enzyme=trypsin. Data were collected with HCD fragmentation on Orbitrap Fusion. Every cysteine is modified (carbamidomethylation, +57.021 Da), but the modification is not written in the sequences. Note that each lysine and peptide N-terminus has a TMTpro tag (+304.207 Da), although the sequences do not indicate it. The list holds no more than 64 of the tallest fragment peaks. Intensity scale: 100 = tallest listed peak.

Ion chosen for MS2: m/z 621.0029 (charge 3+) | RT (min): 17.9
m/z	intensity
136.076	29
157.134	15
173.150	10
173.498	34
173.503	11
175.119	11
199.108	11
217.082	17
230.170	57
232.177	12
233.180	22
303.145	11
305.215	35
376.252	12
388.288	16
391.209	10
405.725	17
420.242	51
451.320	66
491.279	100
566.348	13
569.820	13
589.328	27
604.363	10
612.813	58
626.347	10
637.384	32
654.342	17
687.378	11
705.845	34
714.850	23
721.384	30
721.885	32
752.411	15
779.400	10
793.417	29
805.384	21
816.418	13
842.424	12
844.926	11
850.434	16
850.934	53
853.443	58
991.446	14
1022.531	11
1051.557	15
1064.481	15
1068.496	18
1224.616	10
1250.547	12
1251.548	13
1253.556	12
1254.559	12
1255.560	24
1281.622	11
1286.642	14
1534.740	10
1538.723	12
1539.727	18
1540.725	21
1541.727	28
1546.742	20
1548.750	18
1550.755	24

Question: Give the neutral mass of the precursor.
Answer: 1859.987 Da, obtained as 3 × (m/z − 1.00728).

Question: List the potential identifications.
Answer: DAYRPTTDADK
Assignment confidence: almost certain, 99%

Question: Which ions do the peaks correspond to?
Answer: 136.076 -> imm(Y), 199.108 -> internal-PT, 217.082 -> internal-TD, 305.215 -> tag ion, 391.209 -> internal-AYR, 405.725 -> b4++, 420.242 -> b1, 451.320 -> y1, 491.279 -> b2, 566.348 -> y2, 612.813 -> b8++, 626.347 -> a3, 637.384 -> y3, 654.342 -> b3, 705.845 -> b10++, 721.384 -> y10++, 721.885 -> y10++ iso1, 752.411 -> y4, 793.417 -> b4-NH3, 1051.557 -> y7, 1224.616 -> b8